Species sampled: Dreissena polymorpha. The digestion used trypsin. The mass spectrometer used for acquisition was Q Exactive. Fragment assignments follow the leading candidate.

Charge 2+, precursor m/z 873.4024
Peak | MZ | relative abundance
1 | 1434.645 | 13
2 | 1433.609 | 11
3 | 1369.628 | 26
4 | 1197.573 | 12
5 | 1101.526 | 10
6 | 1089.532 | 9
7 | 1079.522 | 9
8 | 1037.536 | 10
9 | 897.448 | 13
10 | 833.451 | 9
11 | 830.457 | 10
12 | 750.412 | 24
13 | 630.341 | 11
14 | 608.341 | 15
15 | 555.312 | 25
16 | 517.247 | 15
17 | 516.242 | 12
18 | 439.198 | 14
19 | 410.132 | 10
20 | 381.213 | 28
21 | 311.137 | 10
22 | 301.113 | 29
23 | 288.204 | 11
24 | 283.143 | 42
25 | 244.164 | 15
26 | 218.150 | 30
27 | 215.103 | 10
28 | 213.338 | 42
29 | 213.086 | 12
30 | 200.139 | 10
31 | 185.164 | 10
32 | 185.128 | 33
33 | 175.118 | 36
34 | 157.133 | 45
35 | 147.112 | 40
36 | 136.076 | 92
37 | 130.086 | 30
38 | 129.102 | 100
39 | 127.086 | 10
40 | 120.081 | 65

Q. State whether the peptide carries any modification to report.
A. Yes, namely carbamidomethylation on C6 and oxidation on M9.

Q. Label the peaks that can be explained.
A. 147.112 [y1 +K], 218.150 [y2 +A], 381.213 [y3 +Y], 608.341 [y5 +NL], 750.412 [y7 +AA], 897.448 [y8 +M(+15.99)], 1433.609 [y13], 185.128 [b2 +AL], 129.102 [y1-18], 130.086 [y1-17], 200.139 [y2-18], 833.451 [y8-64], 1037.536 [y10-64], 1197.573 [y11-64], 157.133 [a2], 301.113 [internal QGD], 120.081 [imm. F], 136.076 [imm. Y]

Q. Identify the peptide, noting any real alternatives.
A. ALQGDC(+57.02)GFM(+15.99)AANLYAK (prob. 99%)

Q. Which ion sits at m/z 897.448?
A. What appears at m/z 897.448 is y8, namely the last 8 residues (MAANLYAK), charge 1+.